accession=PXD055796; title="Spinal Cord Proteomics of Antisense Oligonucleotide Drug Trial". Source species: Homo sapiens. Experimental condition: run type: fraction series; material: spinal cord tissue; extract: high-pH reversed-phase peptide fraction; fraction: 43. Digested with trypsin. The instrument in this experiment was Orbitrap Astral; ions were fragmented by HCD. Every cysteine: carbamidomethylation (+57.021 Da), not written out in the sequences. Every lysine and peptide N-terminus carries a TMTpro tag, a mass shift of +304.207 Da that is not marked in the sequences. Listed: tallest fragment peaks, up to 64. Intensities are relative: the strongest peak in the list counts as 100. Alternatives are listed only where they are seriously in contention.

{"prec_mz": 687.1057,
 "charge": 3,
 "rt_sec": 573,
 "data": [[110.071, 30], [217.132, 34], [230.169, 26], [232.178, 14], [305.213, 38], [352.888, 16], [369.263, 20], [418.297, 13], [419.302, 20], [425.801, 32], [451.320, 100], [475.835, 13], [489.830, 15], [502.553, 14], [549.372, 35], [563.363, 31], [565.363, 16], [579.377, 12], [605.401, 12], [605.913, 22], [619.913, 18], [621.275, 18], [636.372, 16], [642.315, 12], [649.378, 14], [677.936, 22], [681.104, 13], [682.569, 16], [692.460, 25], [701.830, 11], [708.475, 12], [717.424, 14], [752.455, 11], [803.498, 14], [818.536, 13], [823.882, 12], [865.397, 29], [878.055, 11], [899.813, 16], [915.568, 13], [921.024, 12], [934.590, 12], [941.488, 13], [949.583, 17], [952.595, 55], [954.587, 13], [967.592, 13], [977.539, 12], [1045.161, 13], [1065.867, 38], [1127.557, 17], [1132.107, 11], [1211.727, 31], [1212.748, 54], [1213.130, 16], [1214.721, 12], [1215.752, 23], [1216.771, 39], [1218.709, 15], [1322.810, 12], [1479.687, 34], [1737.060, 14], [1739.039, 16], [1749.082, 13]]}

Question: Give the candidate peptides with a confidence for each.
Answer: KLQFLELQK (almost certain, 99%)

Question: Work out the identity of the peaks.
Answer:
451.320 y1
579.377 y2
692.460 y3
934.590 y5
1322.810 y8
369.263 b1++
425.801 b2++
489.830 b3++
563.363 b4++
619.913 b5++
803.498 y4-H2O
681.104 p-H2O+++
305.213 cleaved tag

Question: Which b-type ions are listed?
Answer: b1, b2, b3, b4 and b5.